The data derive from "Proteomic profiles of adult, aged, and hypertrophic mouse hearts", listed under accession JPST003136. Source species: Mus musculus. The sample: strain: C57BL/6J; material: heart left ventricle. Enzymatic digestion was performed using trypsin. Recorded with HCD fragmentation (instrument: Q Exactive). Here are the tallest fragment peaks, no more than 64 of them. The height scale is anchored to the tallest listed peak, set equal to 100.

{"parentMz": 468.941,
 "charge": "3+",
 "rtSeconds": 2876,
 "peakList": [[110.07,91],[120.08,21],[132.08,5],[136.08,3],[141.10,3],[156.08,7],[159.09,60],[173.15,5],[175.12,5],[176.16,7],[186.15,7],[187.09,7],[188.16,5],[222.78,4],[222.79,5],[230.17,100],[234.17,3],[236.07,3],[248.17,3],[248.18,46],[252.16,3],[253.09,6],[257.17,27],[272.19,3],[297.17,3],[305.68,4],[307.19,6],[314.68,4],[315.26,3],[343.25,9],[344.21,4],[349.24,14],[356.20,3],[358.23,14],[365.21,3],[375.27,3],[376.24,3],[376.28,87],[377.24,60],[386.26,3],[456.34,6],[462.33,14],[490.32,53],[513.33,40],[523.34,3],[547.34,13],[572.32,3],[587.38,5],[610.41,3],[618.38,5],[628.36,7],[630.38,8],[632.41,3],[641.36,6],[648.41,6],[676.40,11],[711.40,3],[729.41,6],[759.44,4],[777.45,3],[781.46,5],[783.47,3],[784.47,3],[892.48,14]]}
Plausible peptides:
1. [TMT6plex]-FIWTN[Deamidated]HK[TMT6plex], 0.99
Modifications: a TMT 6/10/11-plex tag on the N-terminus, deamidation on N5 and a TMT 6/10/11-plex tag on K7; Cleavages seen: 6 of 6; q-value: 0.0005; Protein's organism: Mus musculus; Measured neutral mass: 1403.801 Da
Peak labels:
m/z 376.28: y1
m/z 513.33: y2
m/z 257.17: y2^2+
m/z 628.36: y3
m/z 314.68: y3^2+
m/z 729.41: y4
m/z 365.21: y4^2+
m/z 377.24: b1
m/z 490.32: b2
m/z 676.40: b3
m/z 777.45: b4
m/z 892.48: b5
m/z 711.40: y4-H2O
m/z 356.20: y4-H2O^2+
m/z 759.44: b4-H2O
m/z 349.24: a1
m/z 462.33: a2
m/z 648.41: a3
m/z 253.09: int. N[Deamidated]H
m/z 110.07: H immonium
m/z 120.08: F immonium
m/z 159.09: W immonium
m/z 230.17: tag ion